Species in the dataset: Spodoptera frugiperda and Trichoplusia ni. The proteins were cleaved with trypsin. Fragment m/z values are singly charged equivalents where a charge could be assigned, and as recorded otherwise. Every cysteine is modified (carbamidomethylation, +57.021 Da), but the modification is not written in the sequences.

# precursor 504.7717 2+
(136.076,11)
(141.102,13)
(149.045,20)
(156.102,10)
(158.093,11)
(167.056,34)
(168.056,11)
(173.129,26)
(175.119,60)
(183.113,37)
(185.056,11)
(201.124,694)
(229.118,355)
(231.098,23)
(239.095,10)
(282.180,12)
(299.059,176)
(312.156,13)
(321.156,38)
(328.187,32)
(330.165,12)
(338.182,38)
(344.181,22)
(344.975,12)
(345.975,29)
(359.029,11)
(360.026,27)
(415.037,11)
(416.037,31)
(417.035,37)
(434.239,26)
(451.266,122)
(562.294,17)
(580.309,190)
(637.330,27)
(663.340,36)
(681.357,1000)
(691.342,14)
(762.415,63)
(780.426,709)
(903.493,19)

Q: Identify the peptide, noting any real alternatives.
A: DLVTELYR
Probability correct: 0.99

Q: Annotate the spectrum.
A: 136.076 immonium Y | 158.093 y1-NH3 | 175.119 y1 | 201.124 a2 | 229.118 b2 | 231.098 internal-TE | 312.156 internal-VTE-H2O | 321.156 y2-NH3 | 328.187 b3 | 330.165 internal-VTE | 338.182 y2 | 344.181 internal-TEL | 434.239 y3-NH3 | 451.266 y3 | 562.294 y4-H2O | 580.309 y4 | 681.357 y5 | 762.415 y6-H2O | 780.426 y6

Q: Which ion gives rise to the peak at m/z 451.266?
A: m/z 451.266 corresponds to y3, i.e. the last 3 residues (LYR), charge 1+.

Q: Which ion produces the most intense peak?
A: The ion y5 accounts for m/z 681.357: the last 5 residues (TELYR), charge 1+.